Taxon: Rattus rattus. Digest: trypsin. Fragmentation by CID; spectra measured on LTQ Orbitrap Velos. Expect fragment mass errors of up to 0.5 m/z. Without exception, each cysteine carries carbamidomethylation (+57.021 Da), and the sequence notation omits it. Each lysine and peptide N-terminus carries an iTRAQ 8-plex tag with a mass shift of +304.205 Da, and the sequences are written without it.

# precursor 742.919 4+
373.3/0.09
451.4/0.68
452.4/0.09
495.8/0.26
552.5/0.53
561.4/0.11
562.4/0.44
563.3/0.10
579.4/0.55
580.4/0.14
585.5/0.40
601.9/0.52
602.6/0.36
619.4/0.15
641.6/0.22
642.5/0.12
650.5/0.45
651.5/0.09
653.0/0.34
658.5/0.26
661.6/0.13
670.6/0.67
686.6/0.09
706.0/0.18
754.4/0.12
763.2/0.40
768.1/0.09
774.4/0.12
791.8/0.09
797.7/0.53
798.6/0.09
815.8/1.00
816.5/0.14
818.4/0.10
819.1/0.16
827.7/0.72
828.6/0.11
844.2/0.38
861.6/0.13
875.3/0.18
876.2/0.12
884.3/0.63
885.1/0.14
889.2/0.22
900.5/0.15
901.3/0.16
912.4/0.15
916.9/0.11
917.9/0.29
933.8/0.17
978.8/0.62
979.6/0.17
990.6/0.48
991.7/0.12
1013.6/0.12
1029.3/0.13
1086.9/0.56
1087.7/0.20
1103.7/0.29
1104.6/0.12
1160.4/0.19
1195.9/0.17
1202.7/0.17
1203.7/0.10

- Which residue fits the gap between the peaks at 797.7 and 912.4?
  Subtraction gives 114.7, which matches the residue mass of aspartate (D) (115.0).

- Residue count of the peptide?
  It contains 21 residues.

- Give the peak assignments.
  y1 = 451.4, y2 = 579.4, y3 = 650.5, y4 = 797.7, y5 = 912.4, y6 = 1013.6, y7²⁺ = 585.5, y9²⁺ = 670.6, y10²⁺ = 706.0, y11²⁺ = 763.2, y12²⁺ = 827.7, y13²⁺ = 884.3, y14²⁺ = 933.8, b3 = 619.4, b5 = 861.6, b6 = 990.6, b7 = 1103.7, b8 = 1202.7, b12²⁺ = 815.8, b13²⁺ = 844.2, b14²⁺ = 900.5, b15²⁺ = 978.8, b16²⁺ = 1029.3, b17²⁺ = 1086.9, b18²⁺ = 1160.4, b19²⁺ = 1195.9, y2-H2O = 561.4, y12³⁺ or b7²⁺ = 552.5, y1+i = 452.4, y2+i = 580.4, y3+i = 651.5, y4+i = 798.6, b6+i = 991.7, b7+i = 1104.6, b8+i = 1203.7

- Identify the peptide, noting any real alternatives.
  1. SNLLEELVLENAGLRTDFAQK (0.99)

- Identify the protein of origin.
  Capping protein regulator and myosin 1 linker 1 (Carmil1, A0A8I6A2B1, Rattus norvegicus), residues 245 to 265.

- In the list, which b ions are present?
  b3, b5, b6, b7, b8, b12, b13, b14, b15, b16, b17, b18 and b19.

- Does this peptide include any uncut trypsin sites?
  Missed cleavages: 1; C-terminal to R15.